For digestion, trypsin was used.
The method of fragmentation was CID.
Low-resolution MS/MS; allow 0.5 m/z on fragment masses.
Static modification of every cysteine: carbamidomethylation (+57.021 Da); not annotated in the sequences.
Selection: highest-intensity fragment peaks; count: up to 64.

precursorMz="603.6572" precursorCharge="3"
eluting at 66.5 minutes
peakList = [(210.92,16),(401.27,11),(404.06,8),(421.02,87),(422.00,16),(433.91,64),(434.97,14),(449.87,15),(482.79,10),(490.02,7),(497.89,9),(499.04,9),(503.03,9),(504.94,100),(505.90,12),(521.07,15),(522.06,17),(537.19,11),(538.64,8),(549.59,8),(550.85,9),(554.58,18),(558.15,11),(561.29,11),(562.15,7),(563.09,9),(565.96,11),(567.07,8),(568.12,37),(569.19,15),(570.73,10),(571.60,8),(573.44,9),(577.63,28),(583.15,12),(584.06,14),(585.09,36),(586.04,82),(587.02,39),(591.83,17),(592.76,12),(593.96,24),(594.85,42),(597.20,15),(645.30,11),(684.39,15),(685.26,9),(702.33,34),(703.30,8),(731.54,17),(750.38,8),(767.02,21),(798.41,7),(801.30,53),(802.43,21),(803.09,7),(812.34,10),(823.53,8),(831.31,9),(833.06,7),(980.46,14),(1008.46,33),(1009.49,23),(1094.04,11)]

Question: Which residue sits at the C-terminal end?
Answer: Lysine, symbol K.

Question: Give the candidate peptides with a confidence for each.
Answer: YIAPEQVPVQFGGLYK 0.99

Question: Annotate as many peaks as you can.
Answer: {"b8++": 449.87, "y9++": 504.94, "y5": 537.19, "y10++ or b10-H2O++": 554.58, "y6": 684.39, "y6 13C": 685.26, "b6": 702.33, "b6 13C": 703.30, "y13++": 731.54, "b14++": 750.38, "y14++": 767.02, "b7": 801.30, "b7 13C": 802.43, "y7": 812.34, "y9": 1008.46, "y9 13C": 1009.49}

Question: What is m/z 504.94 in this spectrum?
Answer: The peak at m/z 504.94 belongs to y9++, i.e. the last 9 residues (PVQFGGLYK), charge 2+.

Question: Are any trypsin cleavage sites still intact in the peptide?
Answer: None present.

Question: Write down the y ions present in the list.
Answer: y5, y6, y7, y9, y13 and y14.